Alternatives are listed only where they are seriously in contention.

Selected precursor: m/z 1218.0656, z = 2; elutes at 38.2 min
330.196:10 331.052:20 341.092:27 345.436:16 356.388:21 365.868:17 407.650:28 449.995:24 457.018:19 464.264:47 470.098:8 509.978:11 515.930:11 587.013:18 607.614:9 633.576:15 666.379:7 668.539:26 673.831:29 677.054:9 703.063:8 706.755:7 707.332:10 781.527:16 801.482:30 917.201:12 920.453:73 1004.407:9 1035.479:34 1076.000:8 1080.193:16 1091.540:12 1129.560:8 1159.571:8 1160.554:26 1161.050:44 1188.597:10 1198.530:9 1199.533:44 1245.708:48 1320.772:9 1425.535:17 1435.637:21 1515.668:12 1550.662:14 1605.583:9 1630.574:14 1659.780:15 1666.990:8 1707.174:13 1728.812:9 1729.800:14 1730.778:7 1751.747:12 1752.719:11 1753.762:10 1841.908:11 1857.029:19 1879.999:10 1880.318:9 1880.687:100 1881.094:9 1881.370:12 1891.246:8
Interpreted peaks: 920.453 (y(9)), 1161.050 (y(23)^2 iso1), 1035.479 (y(10)), 1160.554 (y(23)^2), 1435.637 (y(14)), 1550.662 (y(15)), 1751.747 (y(17)), 1515.668 (b(15)), 707.332 (y(7)), 666.379 (b(7)-H2O)
Ranked matches:
1) DGLALTLSNDVQ[Deamidated]GDDGRPAYGDGK (high, 85%)
Mods: deamidation on Q12
Monoisotopic mass: 2434.1248 Da
Share of listed intensity explained: 21%
Bonds covered: 7 of 23
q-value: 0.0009
Precursor neutral mass: 2434.117 Da
Residues the ladder does not order: G2-L7, S8-N9, V11-D14, G16-R17, P18-K24

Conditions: Material from Bombyx mori was analysed. Protein digestion was performed with trypsin. Which instrument? LTQ Orbitrap.